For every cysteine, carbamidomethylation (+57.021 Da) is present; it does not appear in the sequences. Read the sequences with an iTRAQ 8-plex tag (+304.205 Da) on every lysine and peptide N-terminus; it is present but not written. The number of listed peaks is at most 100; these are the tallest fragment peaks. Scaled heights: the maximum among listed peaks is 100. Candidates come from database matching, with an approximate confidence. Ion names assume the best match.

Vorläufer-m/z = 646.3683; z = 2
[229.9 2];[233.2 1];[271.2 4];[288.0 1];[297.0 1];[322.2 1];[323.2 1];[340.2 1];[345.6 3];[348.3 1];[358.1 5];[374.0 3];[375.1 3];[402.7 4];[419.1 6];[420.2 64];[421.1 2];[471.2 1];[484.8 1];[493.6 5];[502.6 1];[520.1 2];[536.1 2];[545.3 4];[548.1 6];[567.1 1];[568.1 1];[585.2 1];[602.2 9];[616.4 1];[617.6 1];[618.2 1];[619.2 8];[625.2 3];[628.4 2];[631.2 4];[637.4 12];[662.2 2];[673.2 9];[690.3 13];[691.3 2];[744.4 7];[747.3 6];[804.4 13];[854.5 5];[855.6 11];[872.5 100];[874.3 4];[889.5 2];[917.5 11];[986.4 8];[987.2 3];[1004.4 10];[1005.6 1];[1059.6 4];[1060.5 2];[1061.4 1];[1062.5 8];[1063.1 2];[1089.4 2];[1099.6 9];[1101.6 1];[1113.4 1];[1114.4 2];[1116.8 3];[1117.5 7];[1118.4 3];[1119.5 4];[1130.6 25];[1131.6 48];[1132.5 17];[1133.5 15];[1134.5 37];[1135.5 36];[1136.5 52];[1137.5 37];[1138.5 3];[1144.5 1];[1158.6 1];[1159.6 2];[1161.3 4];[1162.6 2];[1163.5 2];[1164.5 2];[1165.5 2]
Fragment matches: 545.3 -> y5, 744.4 -> y8, 872.5 -> y9, 420.2 -> b1, 548.1 -> b2, 619.2 -> b3, 690.3 -> b4, 747.3 -> b5, 804.4 -> b6, 917.5 -> b7, 1004.4 -> b8, 1117.5 -> b9, 271.2 -> y2-NH3, 358.1 -> y3-NH3, 854.5 -> y9-H2O, 986.4 -> b8-H2O, 1099.6 -> b9-H2O, 662.2 -> a4, 602.2 -> y6 or b3-NH3, 673.2 -> y7 or b4-NH3, 637.4 -> precursor-H2O²⁺, 421.1 -> b1 iso1, 691.3 -> b4 iso1, 987.2 -> b8-H2O iso1, 1005.6 -> b8 iso1, 1118.4 -> b9 iso1
Top candidate: DQAAGGLSIR [0.99]
PTMs: only the fixed ones; Chemical formula: C47[13C]7H94N17[15N]O18; Calculated mass: 1290.7199 Da; Precursor mass error: +1.7 ppm; Cleavages seen: 9 of 9; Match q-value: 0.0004; Taxon: Saccharomyces cerevisiae; Observed mass: 1290.722 Da

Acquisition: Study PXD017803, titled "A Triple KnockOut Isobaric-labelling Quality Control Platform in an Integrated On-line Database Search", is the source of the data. The sample under study is from Saccharomyces cerevisiae. The study presents a quality control platform for isobaric-tag (TMTpro) quantification built on a Triple Knock-Out yeast digest standard, in which knockout channels reveal ratio compression from ion interference. Labelled standard digests are acquired with different acquisition methods to compare interference and instrument performance. Enzyme: trypsin. Spectra were acquired by CID fragmentation. Expect fragment mass errors of up to 0.5 m/z.